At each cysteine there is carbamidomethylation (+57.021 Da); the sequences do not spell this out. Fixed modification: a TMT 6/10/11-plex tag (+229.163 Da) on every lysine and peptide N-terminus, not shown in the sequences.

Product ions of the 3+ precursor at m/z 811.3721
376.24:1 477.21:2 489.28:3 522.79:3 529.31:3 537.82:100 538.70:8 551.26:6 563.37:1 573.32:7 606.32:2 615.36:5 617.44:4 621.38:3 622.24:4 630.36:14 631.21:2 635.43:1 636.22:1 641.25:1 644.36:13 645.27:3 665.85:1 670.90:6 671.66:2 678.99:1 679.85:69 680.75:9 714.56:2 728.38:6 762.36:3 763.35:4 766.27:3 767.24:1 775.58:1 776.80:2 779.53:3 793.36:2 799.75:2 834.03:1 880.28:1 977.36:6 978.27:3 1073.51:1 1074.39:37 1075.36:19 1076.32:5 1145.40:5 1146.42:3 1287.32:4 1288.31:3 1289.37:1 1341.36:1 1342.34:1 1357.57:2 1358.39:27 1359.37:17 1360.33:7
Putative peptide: NCHCENGWAPPNCETK
Posterior probability: 99%
Explained intensity: 75%
Cleavages seen: 8 of 15
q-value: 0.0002
Source protein: Disintegrin and metalloproteinase domain-containing protein 9 (ADAM9, Q13443)
Location: 661-676
Taxon: Homo sapiens
Peak annotations:
y2 477.21
y6^2 489.28
b6^2 522.79
y7^2 537.82
b7^2 551.26
y8^2 573.32
y3 606.32
b8^2 644.36
b9^2 679.85
b10^2 728.38
y4 766.27
y4 isotope 767.24
y6 977.36
y7 1074.39
y7 isotope 1075.36
y8 1145.40
y8 isotope 1146.42
b8 1287.32
b8 isotope 1288.31
b9 1358.39
b9 isotope 1359.37

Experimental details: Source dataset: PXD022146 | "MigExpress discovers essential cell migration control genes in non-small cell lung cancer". Taxon: Homo sapiens. Urea lysis, in-solution tryptic digestion, SepPAK cleanup, TMT10plex labelling, trimodal mixed-mode fractionation into 32 fractions; DDA multi-notch MS3 on Orbitrap Fusion Lumos, 1 h gradient per fraction. Sample conditions: material: cultured cells (cell lysate); medium: RPMI with 10% FBS. The sample was digested using trypsin. MS2 spectra: CID, acquired on Orbitrap Fusion Lumos. Fragment m/z values are accurate only to about 0.5.